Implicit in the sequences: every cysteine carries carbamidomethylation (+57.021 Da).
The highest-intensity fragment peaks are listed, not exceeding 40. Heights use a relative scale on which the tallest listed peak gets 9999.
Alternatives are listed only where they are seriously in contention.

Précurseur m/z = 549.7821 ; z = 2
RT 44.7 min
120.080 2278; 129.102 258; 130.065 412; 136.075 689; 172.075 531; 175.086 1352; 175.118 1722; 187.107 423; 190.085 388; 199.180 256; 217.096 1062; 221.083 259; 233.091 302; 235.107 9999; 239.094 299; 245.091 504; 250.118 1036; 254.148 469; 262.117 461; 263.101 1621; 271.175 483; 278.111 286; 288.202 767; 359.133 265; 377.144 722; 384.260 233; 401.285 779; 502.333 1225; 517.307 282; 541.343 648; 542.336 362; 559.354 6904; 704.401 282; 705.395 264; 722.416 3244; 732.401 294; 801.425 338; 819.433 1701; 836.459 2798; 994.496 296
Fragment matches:
- 175.12: y1+
- 288.20: y2+
- 401.29: y3+
- 502.33: y4+
- 559.35: y5+
- 722.42: y6+
- 836.46: y7+
- 263.10: b2+
- 377.14: b3+
- 271.18: y2-NH3+
- 384.26: y3-NH3+
- 541.34: y5-H2O+
- 704.40: y6-H2O+
- 705.40: y6-NH3+
- 819.43: y7-NH3+
- 245.09: b2-H2O+
- 359.13: b3-H2O+
- 235.11: a2+
- 250.12: internal NY-CO
- 262.12: internal FN
- 278.11: internal NY
- 120.08: imm F
- 136.08: imm Y
First choice: DFNYGTLLR
P(correct): 99%
Mods: none
Chemical formula: C50H75N13O15
Calculated mass: 1097.5506 Da
Mass error: -0.8 ppm
Bond coverage: 7 of 8
Species: Homo sapiens

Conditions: Species of origin: Homo sapiens. Fragmentation was done with HCD.